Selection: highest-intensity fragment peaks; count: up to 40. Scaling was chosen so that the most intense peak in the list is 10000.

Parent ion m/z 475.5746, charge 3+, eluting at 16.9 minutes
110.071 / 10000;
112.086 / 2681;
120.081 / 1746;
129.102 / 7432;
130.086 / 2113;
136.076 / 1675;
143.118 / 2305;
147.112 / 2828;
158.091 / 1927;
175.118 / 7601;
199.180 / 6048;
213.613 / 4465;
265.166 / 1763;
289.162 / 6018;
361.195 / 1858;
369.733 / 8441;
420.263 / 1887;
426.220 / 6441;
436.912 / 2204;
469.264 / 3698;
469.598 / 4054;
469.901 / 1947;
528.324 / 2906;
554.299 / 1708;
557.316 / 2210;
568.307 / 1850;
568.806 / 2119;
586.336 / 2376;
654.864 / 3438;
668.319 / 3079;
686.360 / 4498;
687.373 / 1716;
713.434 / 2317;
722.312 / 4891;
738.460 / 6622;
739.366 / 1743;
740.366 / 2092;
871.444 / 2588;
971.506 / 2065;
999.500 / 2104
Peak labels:
y1: 175.118
y3: 289.162
y4: 426.220
y4++: 213.613
y7: 668.319
y8: 739.366
b3: 361.195
b5: 557.316
b6: 686.360
b9: 871.444
b10: 999.500
y1-NH3: 158.091
b7-NH3: 740.366
a10: 971.506
precursor-NH3+++: 469.901
imm. H: 110.071
imm. R-NH3: 112.086
imm. F: 120.081
Proposed sequence: GFRPVEAGGQHGGR
Confidence: very strong, 99%
Alternative assignments: none close
Mods: none
Molecular formula: C60H93N23O18
Theoretical neutral mass: 1423.7069 Da
Matched intensity: 47%
Bonds covered: 8 of 13
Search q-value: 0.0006
Observed mass: 1423.702 Da

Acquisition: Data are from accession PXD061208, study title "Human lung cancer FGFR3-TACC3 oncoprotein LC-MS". The sample was prepared from Homo sapiens. The sample: strain: A549; material: cell lysate immunoprecipitate; genotype: FGFR3 overexpression; extract: anti-FLAG immunoprecipitation. Enzyme used for proteolysis: trypsin. MS/MS on Orbitrap Exploris 480, fragmentation by HCD.